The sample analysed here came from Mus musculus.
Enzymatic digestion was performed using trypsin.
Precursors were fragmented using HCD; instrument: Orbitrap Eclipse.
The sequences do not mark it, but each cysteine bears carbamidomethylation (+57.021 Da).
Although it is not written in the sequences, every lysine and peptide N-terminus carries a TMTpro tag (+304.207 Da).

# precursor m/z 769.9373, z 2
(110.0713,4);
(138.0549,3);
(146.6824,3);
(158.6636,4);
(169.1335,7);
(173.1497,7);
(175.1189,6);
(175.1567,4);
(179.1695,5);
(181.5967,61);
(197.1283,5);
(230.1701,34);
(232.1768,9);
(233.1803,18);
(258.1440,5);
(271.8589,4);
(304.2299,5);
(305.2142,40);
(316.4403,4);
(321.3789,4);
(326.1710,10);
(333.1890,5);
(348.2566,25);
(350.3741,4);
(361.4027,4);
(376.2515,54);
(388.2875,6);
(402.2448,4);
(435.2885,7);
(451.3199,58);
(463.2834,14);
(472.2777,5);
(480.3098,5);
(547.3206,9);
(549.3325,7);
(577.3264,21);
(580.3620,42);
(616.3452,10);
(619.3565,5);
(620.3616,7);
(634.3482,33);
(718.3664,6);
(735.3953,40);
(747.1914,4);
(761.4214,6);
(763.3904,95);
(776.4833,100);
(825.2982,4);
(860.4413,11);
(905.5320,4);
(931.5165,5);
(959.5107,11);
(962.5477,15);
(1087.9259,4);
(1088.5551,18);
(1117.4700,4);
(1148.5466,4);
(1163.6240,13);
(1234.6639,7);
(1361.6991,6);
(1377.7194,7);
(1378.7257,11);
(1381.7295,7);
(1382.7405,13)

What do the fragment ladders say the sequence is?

The precursor sits at m/z 769.9373 with charge 2+, so the neutral mass is 1537.860 Da.

Stepping through the y ions from the C-terminus, beginning from water plus a proton (19.018):
y1 451.3199: +432.3021 = K(+304.21)
y2 580.3620: +129.0421 = E
y4 776.4833: +196.1213 = maybe P + V; order not shown
y5 905.5320: +129.0487 = E
y6 962.5477: +57.0157 = G
y8 1163.6240: +201.0763 = maybe N + S; order not shown
Gap between the last y ion and the whole peptide (MH+): 375.24 = A with the terminal +304.21

b ladder, read from the N-terminal end, beginning with a proton (1.007):
b1 376.2515: +375.2442 = A with the terminal +304.21
b2 463.2834: +87.0319 = S
b3 577.3264: +114.0430 = N
b4 634.3482: +57.0218 = G
b5 763.3904: +129.0422 = E
b6 860.4413: +97.0509 = P
b7 959.5107: +99.0694 = V
b8 1088.5551: +129.0444 = E
Step from the last b ion to MH+ less water: 432.30 = K(+304.21)

The spectrum is assigned to ASNGEPVEK, calculated mass 1537.860 Da.

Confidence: 99%
Assignments: 169.13 [int PV-CO]; 197.13 [int PV]; 305.21 [tag ion]; 326.17 [int EPV]; 348.26 [a1]; 376.25 [b1]; 435.29 [a2]; 451.32 [y1]; 463.28 [b2]; 549.33 [a3]; 577.33 [b3]; 580.36 [y2]; 634.35 [b4]; 735.40 [a5]; 761.42 [prec-NH3 2+]; 763.39 [b5]; 776.48 [y4]; 860.44 [b6]; 905.53 [y5]; 931.52 [a7]; 959.51 [b7]; 962.55 [y6]; 1088.56 [b8]; 1163.62 [y8]